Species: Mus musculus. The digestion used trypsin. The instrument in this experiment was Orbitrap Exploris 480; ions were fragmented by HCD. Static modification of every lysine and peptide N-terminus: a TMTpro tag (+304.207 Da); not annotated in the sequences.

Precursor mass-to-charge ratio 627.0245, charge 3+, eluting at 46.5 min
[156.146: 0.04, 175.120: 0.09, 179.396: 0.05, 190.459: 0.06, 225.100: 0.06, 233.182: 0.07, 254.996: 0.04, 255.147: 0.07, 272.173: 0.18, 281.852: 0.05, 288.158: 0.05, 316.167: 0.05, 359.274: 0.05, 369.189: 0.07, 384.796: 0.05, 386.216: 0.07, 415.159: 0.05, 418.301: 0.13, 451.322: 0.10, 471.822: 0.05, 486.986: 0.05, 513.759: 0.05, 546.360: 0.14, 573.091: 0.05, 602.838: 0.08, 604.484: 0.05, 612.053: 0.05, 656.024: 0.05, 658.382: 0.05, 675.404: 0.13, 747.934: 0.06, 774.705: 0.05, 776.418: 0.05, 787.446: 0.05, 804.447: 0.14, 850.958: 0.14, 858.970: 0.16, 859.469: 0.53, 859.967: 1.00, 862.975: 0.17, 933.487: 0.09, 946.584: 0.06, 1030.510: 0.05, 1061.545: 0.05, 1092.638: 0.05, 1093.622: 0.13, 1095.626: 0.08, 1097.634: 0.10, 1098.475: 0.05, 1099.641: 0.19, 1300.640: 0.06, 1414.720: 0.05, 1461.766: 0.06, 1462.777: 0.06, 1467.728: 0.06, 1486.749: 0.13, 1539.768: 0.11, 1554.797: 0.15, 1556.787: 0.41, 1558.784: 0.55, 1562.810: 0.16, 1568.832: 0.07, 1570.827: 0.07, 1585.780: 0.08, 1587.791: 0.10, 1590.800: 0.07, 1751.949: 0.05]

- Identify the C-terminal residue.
  R, arginine.

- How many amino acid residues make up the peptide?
  Residue count: 10.

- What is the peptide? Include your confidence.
  * LQEEEQKNPR | almost certain

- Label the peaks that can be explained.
  175.120 y1, 255.147 y2-NH3, 272.173 y2, 369.189 y3-NH3, 386.216 y3, 418.301 b1, 546.360 b2, 602.838 y7^2+, 658.382 b3-NH3, 675.404 b3, 804.447 b4, 933.487 b5, 946.584 y5, 1061.545 b6, 1461.766 y9, 1462.777 y9 iso1

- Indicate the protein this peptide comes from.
  Vang-like protein 2 (Vangl2, Q91ZD4), residues 373 to 382.

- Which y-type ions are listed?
  y1, y2, y3, y5, y7 and y9.

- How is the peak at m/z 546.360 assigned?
  The ion observed at m/z 546.360 is b2. It represents the first 2 residues (LQ), charge 1+.

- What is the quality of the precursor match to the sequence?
  Compared with the calculated m/z (627.0225), the error amounts to +3.2 ppm.